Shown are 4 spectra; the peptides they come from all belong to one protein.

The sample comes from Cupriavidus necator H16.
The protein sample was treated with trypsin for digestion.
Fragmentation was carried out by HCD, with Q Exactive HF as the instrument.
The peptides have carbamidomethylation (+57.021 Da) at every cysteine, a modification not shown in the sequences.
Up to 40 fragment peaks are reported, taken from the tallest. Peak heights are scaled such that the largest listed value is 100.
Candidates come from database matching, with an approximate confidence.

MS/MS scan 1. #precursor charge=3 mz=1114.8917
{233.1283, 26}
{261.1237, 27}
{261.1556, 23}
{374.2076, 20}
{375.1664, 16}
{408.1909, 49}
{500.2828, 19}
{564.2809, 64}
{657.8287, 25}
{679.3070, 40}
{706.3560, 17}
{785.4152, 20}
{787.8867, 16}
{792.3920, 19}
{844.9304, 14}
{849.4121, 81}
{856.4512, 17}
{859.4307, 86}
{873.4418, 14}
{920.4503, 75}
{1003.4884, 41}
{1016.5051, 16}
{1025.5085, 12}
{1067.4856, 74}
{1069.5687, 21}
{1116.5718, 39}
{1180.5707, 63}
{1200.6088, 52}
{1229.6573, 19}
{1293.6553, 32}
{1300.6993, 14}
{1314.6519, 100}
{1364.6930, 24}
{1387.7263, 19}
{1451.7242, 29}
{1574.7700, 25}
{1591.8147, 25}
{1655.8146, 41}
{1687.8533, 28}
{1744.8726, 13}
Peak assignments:
mz,ion
261.16,y2
408.19,y3
564.28,y5
679.31,y6
792.39,y7
849.41,y8
920.45,y9
1067.49,y10
1180.57,y11
1293.66,y12
1364.69,y13
1451.72,y14
1655.81,y16
500.28,b4
859.43,b7
1069.57,b9
1200.61,b10
1314.65,b11
657.83,b11²⁺
706.36,b12²⁺
1574.77,b13
787.89,b13²⁺
1687.85,b14
1744.87,b15
1025.51,b18²⁺
785.42,y8-CH4SO
856.45,y9-CH4SO
1003.49,y10-CH4SO
1116.57,y11-CH4SO
1229.66,y12-CH4SO
1300.70,y13-CH4SO
1387.73,y14-CH4SO
1591.81,y16-CH4SO
1016.51,b18-H2O²⁺
233.13,int PY-CO
261.12,int PY
374.21,int PYL
375.17,int NPY
Best candidate: IETRFPDPLMNPYLGFSALLM[Oxidation]AGLDGVM[Oxidation]NK, almost certain, 99%

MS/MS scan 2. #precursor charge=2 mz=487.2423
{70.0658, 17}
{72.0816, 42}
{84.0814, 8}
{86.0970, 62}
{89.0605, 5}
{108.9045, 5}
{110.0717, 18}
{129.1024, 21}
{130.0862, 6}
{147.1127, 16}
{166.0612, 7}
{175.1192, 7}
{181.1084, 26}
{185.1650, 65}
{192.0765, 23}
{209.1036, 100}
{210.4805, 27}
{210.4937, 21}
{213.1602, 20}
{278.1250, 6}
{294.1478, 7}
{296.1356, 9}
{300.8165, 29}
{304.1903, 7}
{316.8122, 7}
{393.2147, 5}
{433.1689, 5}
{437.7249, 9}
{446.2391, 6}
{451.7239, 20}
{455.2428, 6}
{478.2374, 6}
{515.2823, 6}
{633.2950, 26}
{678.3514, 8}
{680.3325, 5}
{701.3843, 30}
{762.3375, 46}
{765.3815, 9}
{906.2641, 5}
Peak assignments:
mz,ion
147.11,y1
294.15,y2
393.21,y3
678.35,y6
765.38,y7
451.72,y8²⁺
209.10,b2
296.14,b3
680.33,b7
129.10,y1-H2O
130.09,y1-NH3
515.28,y5-CH4SO
701.38,y7-CH4SO
278.13,b3-H2O
181.11,a2
455.24,precursor-CH4SO²⁺
478.24,precursor-H2O²⁺
72.08,imm(V)
84.08,imm(K-NH3)
110.07,imm(H)
Best candidate: AHSVADVM[Oxidation]K, almost certain, 99%

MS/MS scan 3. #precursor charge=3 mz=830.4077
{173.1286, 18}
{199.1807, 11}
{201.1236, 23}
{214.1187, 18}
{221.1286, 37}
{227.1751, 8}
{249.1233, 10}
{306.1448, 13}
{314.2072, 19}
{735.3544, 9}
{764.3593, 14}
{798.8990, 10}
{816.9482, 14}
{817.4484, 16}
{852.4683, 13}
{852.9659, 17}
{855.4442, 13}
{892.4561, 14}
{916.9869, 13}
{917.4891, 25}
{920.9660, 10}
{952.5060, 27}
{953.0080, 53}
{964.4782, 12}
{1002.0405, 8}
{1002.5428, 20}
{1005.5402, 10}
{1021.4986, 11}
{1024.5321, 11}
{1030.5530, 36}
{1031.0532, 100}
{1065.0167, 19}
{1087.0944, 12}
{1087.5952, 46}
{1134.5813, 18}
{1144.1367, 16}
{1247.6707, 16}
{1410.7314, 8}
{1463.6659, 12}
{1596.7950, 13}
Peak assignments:
mz,ion
764.36,y6
892.46,y7
1005.54,y8
1134.58,y9
1247.67,y10
1410.73,y11
1596.80,y13
798.90,y13²⁺
855.44,y14²⁺
920.97,y15²⁺
964.48,y16²⁺
1021.50,y17²⁺
1065.02,y18²⁺
214.12,b3
Best candidate: GGVFSNSMIDAYIELKMEEVTR, almost certain, 99%

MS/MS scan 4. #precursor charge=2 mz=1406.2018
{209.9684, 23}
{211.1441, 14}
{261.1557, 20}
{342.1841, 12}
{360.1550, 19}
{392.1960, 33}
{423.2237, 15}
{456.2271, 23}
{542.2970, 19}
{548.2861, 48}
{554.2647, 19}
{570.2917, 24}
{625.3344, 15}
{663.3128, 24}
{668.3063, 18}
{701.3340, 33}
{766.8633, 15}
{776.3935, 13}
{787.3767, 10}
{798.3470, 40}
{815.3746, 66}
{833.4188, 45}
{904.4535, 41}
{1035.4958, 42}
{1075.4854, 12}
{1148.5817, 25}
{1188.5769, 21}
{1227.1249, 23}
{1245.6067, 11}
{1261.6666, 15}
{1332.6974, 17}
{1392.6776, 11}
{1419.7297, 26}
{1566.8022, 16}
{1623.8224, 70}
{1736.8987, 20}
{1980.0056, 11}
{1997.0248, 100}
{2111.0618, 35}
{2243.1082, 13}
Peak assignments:
mz,ion
261.16,y2
392.20,y3
548.29,y5
663.31,y6
776.39,y7
833.42,y8
904.45,y9
1035.50,y10
1148.58,y11
1261.67,y12
1332.70,y13
1419.73,y14
1566.80,y15
1623.82,y16
1736.90,y17
1997.02,y19
2111.06,y20
360.16,b3
570.29,b5
701.33,b6
815.37,b7
1075.49,b9
1188.58,b10
1245.61,b11
1392.68,b12
1980.01,y19-NH3
798.35,b7-NH3
542.30,a5
787.38,a7
211.14,int PL
342.18,int PLM
423.22,int PDPL
456.23,int PLMN
554.26,int PDPLM
668.31,int PDPLMN
Best candidate: FPDPLMNPYLGFSALLMAGLDGVMNK, almost certain, 99%

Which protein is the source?
Glutamine synthetase (glnA1, Q0K990).

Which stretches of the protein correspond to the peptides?
AHSVADVMK (2-10), IETRFPDPLMNPYLGFSALLMAGLDGVMNK (359-388), FPDPLMNPYLGFSALLMAGLDGVMNK (363-388), GGVFSNSMIDAYIELKMEEVTR (434-455).

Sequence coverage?
61 out of 471 residues (13%).